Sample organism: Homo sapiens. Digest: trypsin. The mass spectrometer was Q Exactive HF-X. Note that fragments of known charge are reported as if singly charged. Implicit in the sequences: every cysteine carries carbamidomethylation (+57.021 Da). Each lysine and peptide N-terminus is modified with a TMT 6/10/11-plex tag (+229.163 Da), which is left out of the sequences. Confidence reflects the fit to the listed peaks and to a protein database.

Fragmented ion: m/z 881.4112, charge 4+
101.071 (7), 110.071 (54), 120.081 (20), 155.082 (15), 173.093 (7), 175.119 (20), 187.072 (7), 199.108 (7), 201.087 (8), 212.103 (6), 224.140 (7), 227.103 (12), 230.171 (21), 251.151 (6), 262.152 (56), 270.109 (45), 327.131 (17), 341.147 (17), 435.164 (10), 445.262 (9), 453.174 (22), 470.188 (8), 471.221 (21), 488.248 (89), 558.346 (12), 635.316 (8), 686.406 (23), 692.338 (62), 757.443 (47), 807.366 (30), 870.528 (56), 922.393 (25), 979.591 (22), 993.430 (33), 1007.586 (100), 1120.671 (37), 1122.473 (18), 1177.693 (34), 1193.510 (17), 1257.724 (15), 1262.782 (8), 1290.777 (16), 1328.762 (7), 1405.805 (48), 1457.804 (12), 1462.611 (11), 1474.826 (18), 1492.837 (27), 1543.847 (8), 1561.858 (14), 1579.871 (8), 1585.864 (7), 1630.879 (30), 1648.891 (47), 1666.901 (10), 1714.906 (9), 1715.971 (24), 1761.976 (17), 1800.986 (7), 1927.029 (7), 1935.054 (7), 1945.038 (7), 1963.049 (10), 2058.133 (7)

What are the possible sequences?
SQLQALHIGLDSSSIGS[+79.9663]GPGDAEADDGFPESR
Conf.: high, 90%
Other possibilities: SQLQALHIGLDSSS[+79.9663]IGSGPGDAEADDGFPESR - very low, 10%

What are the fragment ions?
Imm-Q (101.071), Imm-H (110.071), Imm-F (120.081), internal-GP (155.082), internal-AE-28 (173.093), y1 (175.119), internal-DA (187.072), internal-PE-28 (199.108), internal-AE (201.087), internal-GPG (212.103), internal-PE (227.103), whole tag (230.171), internal-LH (251.151), y2 (262.152), internal-PGD (270.109), internal-GPGD (327.131), internal-PGDA (341.147), b2 (445.262), internal-PGDAE (470.188), y4-17 (471.221), y4 (488.248), b3 (558.346), y5 (635.316), b4 (686.406), y6 (692.338), b5 (757.443), y7 (807.366), b6 (870.528), y8 (922.393), a7 (979.591), y9 (993.430), b7 (1007.586), b8 (1120.671), y10 (1122.473), b9 (1177.693), y11 (1193.510), a10 (1262.782), b10 (1290.777), b11 (1405.805), y14 (1462.611), b12-18 (1474.826), b12 (1492.837), b13-18 (1561.858), b13 (1579.871), b14-18 (1648.891), b14 (1666.901), b15-18 (1761.976), b18-98 (1963.049)

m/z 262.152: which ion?
m/z 262.152 is y2: the last 2 residues (SR), charge 1+.

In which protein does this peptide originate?
Rho-associated protein kinase 2 (ROCK2, O75116), residues 1121 to 1152.

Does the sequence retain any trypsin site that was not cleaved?
Zero missed sites.